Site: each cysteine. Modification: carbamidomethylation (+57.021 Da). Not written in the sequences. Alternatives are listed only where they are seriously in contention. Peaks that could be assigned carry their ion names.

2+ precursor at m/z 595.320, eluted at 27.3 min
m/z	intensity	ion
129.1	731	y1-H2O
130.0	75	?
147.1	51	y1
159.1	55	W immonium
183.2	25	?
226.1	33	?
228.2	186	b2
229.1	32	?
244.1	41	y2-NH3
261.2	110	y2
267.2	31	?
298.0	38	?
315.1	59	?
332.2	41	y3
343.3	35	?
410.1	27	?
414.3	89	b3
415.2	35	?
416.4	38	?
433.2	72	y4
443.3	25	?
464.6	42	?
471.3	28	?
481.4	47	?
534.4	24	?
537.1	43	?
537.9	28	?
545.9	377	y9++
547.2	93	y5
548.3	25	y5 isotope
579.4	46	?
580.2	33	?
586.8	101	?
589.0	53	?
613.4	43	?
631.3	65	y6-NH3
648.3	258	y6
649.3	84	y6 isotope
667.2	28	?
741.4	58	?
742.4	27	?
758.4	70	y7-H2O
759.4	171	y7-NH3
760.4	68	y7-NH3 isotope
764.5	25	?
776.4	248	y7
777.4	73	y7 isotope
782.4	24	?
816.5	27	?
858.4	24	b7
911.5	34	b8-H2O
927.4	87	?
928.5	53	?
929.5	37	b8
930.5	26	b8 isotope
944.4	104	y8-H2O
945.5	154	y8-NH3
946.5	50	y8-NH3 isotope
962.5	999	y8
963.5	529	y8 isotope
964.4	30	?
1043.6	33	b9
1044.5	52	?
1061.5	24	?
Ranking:
* VKWQTNTANK (99%)
Mods: none | Theoretical neutral mass: 1188.6251 Da | Intensity explained: 78%

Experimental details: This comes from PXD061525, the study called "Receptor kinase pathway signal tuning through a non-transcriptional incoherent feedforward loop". Sample source (organism): Arabidopsis thaliana. The study asks how CLE45 peptide signalling through the receptor kinase BAM3 regulates its downstream effector MAKR5 in Arabidopsis vascular development. MAKR5-GFP was immunoprecipitated from wild-type or bam3-2 backgrounds after mock or CLE45 treatment in three experiments (roots, seedlings, VISUAL-assay cotyledons). Interactors and MAKR5 phosphorylation were analysed by LC-MS/MS. Sample details: treatment: CLE45 peptide; material: roots; dose: 20 nM; time: 3 h treatment; extract: anti-GFP immunoprecipitate, gel lane 15-250 kDa. Digestion protease: trypsin. Source instrument: Orbitrap Fusion. Low-resolution MS/MS; allow 0.5 m/z on fragment masses.